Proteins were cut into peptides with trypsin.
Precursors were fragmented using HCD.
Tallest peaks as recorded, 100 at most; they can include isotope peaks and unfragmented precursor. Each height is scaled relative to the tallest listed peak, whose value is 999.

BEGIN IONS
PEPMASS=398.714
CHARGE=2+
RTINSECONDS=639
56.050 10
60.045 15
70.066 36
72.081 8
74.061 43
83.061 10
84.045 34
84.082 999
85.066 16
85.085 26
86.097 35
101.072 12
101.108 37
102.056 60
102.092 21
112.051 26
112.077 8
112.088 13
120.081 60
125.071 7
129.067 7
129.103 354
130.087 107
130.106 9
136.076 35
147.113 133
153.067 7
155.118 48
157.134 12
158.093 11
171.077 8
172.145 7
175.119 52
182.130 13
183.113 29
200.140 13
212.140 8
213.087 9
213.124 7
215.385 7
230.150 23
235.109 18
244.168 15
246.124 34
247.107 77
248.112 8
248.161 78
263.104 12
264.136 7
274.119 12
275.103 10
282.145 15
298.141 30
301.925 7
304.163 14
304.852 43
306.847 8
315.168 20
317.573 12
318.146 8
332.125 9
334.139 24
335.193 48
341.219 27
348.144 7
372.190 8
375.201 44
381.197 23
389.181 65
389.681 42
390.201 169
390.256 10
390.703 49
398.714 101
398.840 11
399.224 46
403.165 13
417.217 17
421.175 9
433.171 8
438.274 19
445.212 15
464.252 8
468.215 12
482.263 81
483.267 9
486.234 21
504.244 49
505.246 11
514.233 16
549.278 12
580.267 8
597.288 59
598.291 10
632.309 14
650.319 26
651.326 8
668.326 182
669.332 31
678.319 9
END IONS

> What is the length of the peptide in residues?
It contains 7 residues.

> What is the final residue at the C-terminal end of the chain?
K (lysine).

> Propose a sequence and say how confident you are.
KADFSTK (high, 99%)

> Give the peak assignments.
60.045 → imm S
74.061 → imm T
84.082 → imm K-NH3
85.085 → imm K-NH3 M+1
101.108 → a1+
120.081 → imm F
129.103 → y1-H2O+
130.087 → y1-NH3+
130.106 → y1-H2O+ M+1
147.113 → y1+
172.145 → a2+
182.130 → b2-H2O+
183.113 → b2-NH3+
200.140 → b2+
230.150 → y2-H2O+
248.161 → y2+
298.141 → b3-NH3+
315.168 → b3+
334.139 → internal-ADF
335.193 → y3+
390.201 → parent-NH3++
390.703 → parent-NH3++ M+1
398.714 → parent++
421.175 → internal-ADFS
445.212 → b4-NH3+
464.252 → y4-H2O+
482.263 → y4+
483.267 → y4+ M+1
580.267 → y5-NH3+
597.288 → y5+
598.291 → y5+ M+1
632.309 → b6-H2O+
650.319 → b6+
651.326 → b6+ M+1
668.326 → y6+
669.332 → y6+ M+1

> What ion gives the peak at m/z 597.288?
Ion: y5+. m/z: 597.288. Corresponds to the last 5 residues (DFSTK), charge 1+.